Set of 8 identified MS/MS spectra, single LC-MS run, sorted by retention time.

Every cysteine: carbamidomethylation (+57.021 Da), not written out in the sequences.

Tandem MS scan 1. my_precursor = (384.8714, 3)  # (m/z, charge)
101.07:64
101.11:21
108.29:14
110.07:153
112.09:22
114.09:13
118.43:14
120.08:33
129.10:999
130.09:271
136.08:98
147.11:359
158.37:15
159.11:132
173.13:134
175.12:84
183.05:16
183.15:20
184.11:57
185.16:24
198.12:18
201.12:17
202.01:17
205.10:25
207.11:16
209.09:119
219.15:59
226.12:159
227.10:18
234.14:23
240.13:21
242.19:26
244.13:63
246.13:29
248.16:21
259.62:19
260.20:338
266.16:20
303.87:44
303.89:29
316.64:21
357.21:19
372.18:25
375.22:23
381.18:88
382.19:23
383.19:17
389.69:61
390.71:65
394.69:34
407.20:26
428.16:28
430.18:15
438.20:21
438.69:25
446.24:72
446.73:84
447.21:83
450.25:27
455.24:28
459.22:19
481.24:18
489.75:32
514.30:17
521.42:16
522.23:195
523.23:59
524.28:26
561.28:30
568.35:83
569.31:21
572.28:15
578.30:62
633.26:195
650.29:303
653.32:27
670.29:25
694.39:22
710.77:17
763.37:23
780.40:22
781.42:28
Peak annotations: 147.11 -> y1; 260.20 -> y2; 375.22 -> y3; 694.39 -> y5; 781.42 -> y6; 455.24 -> y7^2; 244.13 -> b2; 372.18 -> b3; 459.22 -> b4; 389.69 -> b6^2; 447.21 -> b7^2; 129.10 -> y1-H2O; 130.09 -> y1-NH3; 242.19 -> y2-H2O; 357.21 -> y3-H2O; 514.30 -> y4-NH3; 446.24 -> y7-H2O^2; 446.73 -> y7-NH3^2; 226.12 -> b2-H2O; 227.10 -> b2-NH3; 381.18 -> b6-NH3^2; 438.20 -> b7-H2O^2; 438.69 -> b7-NH3^2; 407.20 -> int SYR; 522.23 -> int SYRD; 101.07 -> imm Q; 101.11 -> imm K; 112.09 -> imm R-NH3; 136.08 -> imm Y
Plausible peptides: {"DKQSYRDLK": "99%"}
Theoretical neutral mass: 1151.5935 Da | Error: -1.0 ppm | Share of listed intensity explained: 58% | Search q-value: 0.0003 | Residues whose order the peaks leave open: D1-K2, Y5-R6

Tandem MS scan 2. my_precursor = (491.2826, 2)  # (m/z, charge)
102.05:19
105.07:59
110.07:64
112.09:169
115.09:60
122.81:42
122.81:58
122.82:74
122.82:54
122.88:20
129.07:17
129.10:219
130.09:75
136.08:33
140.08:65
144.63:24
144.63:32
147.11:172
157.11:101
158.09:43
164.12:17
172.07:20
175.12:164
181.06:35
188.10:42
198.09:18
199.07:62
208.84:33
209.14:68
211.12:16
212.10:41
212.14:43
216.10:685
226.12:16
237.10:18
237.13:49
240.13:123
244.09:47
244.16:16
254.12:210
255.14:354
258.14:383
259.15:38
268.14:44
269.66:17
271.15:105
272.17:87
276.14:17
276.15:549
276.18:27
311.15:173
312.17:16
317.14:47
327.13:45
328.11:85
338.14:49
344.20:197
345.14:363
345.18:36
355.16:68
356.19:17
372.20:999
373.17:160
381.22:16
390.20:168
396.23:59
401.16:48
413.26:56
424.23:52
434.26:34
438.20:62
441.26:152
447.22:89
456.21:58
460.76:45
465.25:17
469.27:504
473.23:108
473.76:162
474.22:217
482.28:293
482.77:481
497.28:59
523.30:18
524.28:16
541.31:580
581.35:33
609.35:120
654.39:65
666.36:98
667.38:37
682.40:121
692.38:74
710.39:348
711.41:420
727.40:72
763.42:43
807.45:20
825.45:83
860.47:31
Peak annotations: 175.12 -> y1; 272.17 -> y2; 541.31 -> y5; 654.39 -> y6; 711.41 -> y7; 434.26 -> y8^2; 271.15 -> b2; 441.26 -> b4; 269.66 -> b5^2; 609.35 -> b6; 710.39 -> b7; 807.45 -> b8; 157.11 -> y1-H2O; 158.09 -> y1-NH3; 255.14 -> y2-NH3; 356.19 -> y3-NH3; 523.30 -> y5-H2O; 524.28 -> y5-NH3; 254.12 -> b2-NH3; 311.15 -> b3-NH3; 424.23 -> b4-NH3; 692.38 -> b7-H2O; 413.26 -> a4; 581.35 -> a6; 682.40 -> a7; 482.28 -> prec-H2O^2; 482.77 -> prec-NH3^2; 112.09 -> imm R-NH3
Plausible peptides: {"NRGIPATPR": "99%"}
Theoretical neutral mass: 980.5516 Da | Error: -0.9 ppm | Share of listed intensity explained: 36% | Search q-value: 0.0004 | Residues whose order the peaks leave open: none

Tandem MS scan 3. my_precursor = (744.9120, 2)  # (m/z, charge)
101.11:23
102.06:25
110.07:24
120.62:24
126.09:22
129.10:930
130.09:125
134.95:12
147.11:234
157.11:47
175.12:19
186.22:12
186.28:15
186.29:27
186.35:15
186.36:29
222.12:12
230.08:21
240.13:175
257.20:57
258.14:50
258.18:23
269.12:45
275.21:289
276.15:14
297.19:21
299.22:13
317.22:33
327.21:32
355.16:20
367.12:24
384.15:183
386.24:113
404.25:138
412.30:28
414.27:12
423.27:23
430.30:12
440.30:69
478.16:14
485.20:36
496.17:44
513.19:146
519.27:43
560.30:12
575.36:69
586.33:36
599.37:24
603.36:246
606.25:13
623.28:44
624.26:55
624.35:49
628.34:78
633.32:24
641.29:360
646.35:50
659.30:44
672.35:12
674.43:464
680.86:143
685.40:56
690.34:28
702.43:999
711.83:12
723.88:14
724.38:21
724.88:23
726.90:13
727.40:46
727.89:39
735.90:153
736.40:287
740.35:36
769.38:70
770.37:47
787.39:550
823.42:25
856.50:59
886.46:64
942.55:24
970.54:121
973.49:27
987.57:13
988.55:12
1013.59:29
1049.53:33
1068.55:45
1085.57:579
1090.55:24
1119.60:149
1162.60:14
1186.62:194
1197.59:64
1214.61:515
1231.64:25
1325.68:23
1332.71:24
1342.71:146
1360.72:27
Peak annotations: 147.11 -> y1; 275.21 -> y2; 404.25 -> y3; 519.27 -> y4; 633.32 -> y5; 690.34 -> y6; 787.39 -> y7; 886.46 -> y8; 1049.53 -> y9; 1162.60 -> y10; 1332.71 -> y12; 327.21 -> b3; 440.30 -> b4; 603.36 -> b5; 702.43 -> b6; 856.50 -> b8; 970.54 -> b9; 1085.57 -> b10; 1214.61 -> b11; 1342.71 -> b12; 129.10 -> y1-H2O; 130.09 -> y1-NH3; 257.20 -> y2-H2O; 258.18 -> y2-NH3; 386.24 -> y3-H2O; 769.38 -> y7-H2O; 423.27 -> b4-NH3; 586.33 -> b5-NH3; 685.40 -> b6-NH3; 1068.55 -> b10-NH3; 1197.59 -> b11-NH3; 1325.68 -> b12-NH3; 299.22 -> a3; 412.30 -> a4; 575.36 -> a5; 674.43 -> a6; 942.55 -> a9; 1186.62 -> a11; 735.90 -> prec-H2O^2; 736.40 -> prec-NH3^2; 230.08 -> int ND; 240.13 -> int EK-H2O; 258.14 -> int EK; 269.12 -> int PGN; 384.15 -> int PGND; 513.19 -> int PGNDE; 641.29 -> int PGNDEK; 101.11 -> imm K; 102.06 -> imm E
Plausible peptides: {"RAVLYVPGNDEKK": "99%"}
Theoretical neutral mass: 1487.8096 Da | Error: -0.1 ppm | Share of listed intensity explained: 83% | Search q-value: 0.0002 | Residues whose order the peaks leave open: A2-V3

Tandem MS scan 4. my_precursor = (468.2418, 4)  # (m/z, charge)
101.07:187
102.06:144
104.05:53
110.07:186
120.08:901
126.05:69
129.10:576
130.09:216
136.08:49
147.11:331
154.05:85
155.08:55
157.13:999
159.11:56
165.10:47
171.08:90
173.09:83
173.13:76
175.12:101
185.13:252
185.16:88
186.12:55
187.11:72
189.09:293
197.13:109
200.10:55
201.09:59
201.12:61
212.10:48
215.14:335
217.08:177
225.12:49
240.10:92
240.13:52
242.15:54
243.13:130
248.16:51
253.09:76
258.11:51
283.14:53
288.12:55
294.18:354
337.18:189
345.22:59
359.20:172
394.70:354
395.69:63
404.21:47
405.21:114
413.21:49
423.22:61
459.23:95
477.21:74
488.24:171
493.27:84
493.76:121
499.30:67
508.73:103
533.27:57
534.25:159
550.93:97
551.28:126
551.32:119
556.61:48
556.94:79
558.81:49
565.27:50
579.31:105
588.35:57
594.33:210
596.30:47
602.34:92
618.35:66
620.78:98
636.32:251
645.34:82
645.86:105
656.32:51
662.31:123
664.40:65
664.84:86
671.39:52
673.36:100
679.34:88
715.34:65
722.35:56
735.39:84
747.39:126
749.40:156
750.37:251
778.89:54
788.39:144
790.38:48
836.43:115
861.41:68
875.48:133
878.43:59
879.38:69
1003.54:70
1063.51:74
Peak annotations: 147.11 -> y1; 294.18 -> y2; 423.22 -> y3; 551.28 -> y4; 750.37 -> y6; 878.43 -> y7; 1063.51 -> y9; 664.84 -> y11^2; 722.35 -> y12^2; 778.89 -> y13^2; 185.13 -> b2; 679.34 -> b6; 596.30 -> b11^2; 129.10 -> y1-H2O; 130.09 -> y1-NH3; 405.21 -> y3-H2O; 533.27 -> y4-H2O; 534.25 -> y4-NH3; 662.31 -> y5-NH3; 861.41 -> y7-NH3; 656.32 -> y11-NH3^2; 488.24 -> b9-NH3^2; 157.13 -> a2; 101.07 -> imm Q; 102.06 -> imm E; 110.07 -> imm H; 120.08 -> imm F
Plausible peptides: {"ALELDHKNAQAQQEFK": "99%"}
Theoretical neutral mass: 1868.9381 Da | Error: +0.0 ppm | Share of listed intensity explained: 45% | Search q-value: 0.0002 | Residues whose order the peaks leave open: A1-L2, N8-A9

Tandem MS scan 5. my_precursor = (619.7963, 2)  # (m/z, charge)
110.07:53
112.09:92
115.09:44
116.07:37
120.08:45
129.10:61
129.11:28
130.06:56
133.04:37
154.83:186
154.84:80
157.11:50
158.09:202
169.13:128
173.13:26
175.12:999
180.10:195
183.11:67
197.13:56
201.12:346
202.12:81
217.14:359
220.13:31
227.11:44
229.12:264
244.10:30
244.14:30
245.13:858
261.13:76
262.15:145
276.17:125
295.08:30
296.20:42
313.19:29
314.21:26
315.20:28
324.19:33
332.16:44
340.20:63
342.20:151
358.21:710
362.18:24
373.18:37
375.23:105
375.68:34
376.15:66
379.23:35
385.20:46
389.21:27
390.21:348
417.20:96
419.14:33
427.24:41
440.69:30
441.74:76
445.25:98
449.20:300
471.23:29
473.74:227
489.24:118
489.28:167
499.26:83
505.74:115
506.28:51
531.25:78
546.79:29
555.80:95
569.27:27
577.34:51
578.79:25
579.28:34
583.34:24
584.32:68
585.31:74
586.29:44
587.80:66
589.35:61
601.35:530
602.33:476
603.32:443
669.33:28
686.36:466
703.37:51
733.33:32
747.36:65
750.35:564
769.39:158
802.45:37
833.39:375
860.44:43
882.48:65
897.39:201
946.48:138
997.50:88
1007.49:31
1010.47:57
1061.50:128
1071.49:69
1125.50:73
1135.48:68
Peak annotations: 175.12 -> y1; 276.17 -> y2; 390.21 -> y3; 489.28 -> y4; 603.32 -> y5; 750.35 -> y6; 375.68 -> y6^2; 897.39 -> y7; 449.20 -> y7^2; 1010.47 -> y8; 505.74 -> y8^2; 1125.50 -> y9; 229.12 -> b2; 342.20 -> b3; 157.11 -> y1-H2O; 158.09 -> y1-NH3; 373.18 -> y3-NH3; 585.31 -> y5-H2O; 586.29 -> y5-NH3; 686.36 -> y6-CH4SO; 733.33 -> y6-NH3; 833.39 -> y7-CH4SO; 417.20 -> y7-CH4SO^2; 440.69 -> y7-NH3^2; 946.48 -> y8-CH4SO; 473.74 -> y8-CH4SO^2; 1061.50 -> y9-CH4SO; 324.19 -> b3-H2O; 201.12 -> a2; 314.21 -> a3; 587.80 -> prec-CH4SO^2; 376.15 -> int DLM(ox); 112.09 -> imm R-NH3; 129.11 -> imm R
Plausible peptides: {"LDLM(ox)M(ox)NVNTR": "99%"}
Theoretical neutral mass: 1237.5795 Da | Error: -1.2 ppm | Share of listed intensity explained: 49% | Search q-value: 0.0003 | Residues whose order the peaks leave open: none

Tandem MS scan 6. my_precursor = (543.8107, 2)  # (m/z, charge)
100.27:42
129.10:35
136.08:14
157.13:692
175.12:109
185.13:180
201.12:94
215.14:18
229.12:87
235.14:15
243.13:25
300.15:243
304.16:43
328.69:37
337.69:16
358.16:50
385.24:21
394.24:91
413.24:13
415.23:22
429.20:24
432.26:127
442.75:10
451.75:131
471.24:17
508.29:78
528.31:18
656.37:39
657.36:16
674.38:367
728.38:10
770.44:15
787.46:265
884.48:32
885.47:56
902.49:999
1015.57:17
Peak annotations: 175.12 -> y1; 304.16 -> y2; 432.26 -> y3; 674.38 -> y5; 337.69 -> y5^2; 787.46 -> y6; 394.24 -> y6^2; 902.49 -> y7; 451.75 -> y7^2; 1015.57 -> y8; 508.29 -> y8^2; 185.13 -> b2; 300.15 -> b3; 413.24 -> b4; 415.23 -> y3-NH3; 528.31 -> y4-NH3; 656.37 -> y5-H2O; 328.69 -> y5-H2O^2; 770.44 -> y6-NH3; 884.48 -> y7-H2O; 885.47 -> y7-NH3; 442.75 -> y7-H2O^2; 157.13 -> a2; 385.24 -> a4; 201.12 -> int ID-CO; 215.14 -> int LE-CO; 229.12 -> int ID; 243.13 -> int LE; 358.16 -> int DLE; 471.24 -> int IDLE
Plausible peptides: {"AIDLEIKER": "99%"}
Theoretical neutral mass: 1085.6081 Da | Error: -1.1 ppm | Share of listed intensity explained: 96% | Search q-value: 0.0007 | Residues whose order the peaks leave open: E5-I6

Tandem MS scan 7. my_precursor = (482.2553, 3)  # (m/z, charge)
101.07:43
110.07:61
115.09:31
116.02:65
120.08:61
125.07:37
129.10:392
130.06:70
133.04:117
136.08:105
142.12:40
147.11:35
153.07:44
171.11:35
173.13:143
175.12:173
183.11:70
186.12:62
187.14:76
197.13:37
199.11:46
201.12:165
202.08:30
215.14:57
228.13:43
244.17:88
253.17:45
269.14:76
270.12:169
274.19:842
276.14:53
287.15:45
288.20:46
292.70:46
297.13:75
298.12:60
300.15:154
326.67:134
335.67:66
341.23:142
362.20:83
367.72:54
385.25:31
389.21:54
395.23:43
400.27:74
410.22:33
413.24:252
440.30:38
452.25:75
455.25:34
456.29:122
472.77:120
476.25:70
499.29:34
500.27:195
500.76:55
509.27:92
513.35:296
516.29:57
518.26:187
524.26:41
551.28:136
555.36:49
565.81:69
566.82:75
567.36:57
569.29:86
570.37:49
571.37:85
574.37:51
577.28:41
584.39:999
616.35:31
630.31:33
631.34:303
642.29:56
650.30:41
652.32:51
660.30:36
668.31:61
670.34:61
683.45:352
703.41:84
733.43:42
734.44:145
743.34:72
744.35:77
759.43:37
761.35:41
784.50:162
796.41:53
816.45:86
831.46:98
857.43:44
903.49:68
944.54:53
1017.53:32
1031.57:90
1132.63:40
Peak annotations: 175.12 -> y1; 274.19 -> y2; 389.21 -> y3; 518.26 -> y4; 631.34 -> y5; 759.43 -> y6; 816.45 -> y7; 903.49 -> y8; 452.25 -> y8^2; 1017.53 -> y9; 509.27 -> y9^2; 565.81 -> y10^2; 500.76 -> y9-NH3^2; 297.13 -> b2-H2O; 298.12 -> b2-NH3; 410.22 -> b3-H2O; 524.26 -> b4-H2O; 668.31 -> b6-H2O; 796.41 -> b7-H2O; 455.25 -> b8-H2O^2; 577.28 -> b10-H2O^2; 101.07 -> a1; 287.15 -> a2; 476.25 -> prec-H2O^3
Plausible peptides: {"QWLNSGKIEDVR": "99%"}
Theoretical neutral mass: 1443.7470 Da | Error: -2.0 ppm | Share of listed intensity explained: 26% | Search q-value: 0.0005 | Residues whose order the peaks leave open: Q1-W2

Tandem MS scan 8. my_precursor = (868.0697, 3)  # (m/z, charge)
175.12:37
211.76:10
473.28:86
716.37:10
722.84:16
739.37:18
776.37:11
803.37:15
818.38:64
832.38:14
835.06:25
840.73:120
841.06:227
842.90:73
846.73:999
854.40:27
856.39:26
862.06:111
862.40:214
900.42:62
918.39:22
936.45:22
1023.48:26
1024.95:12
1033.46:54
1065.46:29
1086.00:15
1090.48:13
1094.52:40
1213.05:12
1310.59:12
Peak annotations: 175.12 -> y1; 473.28 -> y4; 716.37 -> y6; 936.45 -> y8; 1023.48 -> y9; 1094.52 -> y10; 1310.59 -> y12; 842.90 -> y15^2; 900.42 -> y16^2; 1086.00 -> y19^2; 776.37 -> y20^3; 803.37 -> b6; 918.39 -> b7; 1065.46 -> b18^2; 739.37 -> b6-CH4SO; 854.40 -> b7-CH4SO; 846.73 -> prec-CH4SO^3; 862.06 -> prec-H2O^3; 862.40 -> prec-H2O^3 13C
Plausible peptides: {"QM(ox)RELEDRFASEASGYQDNIAR": "99%"}
Theoretical neutral mass: 2601.1878 Da | Error: -0.2 ppm | Share of listed intensity explained: 76% | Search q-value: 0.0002 | Residues whose order the peaks leave open: Q1-M2, E4-E6, R8-A10, S11-E12, G15-Y16, Q17-D18, N19-A21

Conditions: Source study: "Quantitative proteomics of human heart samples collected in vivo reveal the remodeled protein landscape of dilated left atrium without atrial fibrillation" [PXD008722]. The sample was obtained from Homo sapiens. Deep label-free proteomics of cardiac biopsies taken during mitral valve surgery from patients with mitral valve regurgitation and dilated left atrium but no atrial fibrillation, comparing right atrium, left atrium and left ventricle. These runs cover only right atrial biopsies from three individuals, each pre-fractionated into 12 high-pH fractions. Conditions of this sample: material: right atrium biopsy; clinical group: mitral valve regurgitation; fraction: 12. The peptides result from digestion with trypsin. Mass spectrometer: Q Exactive. Fragmentation method: HCD.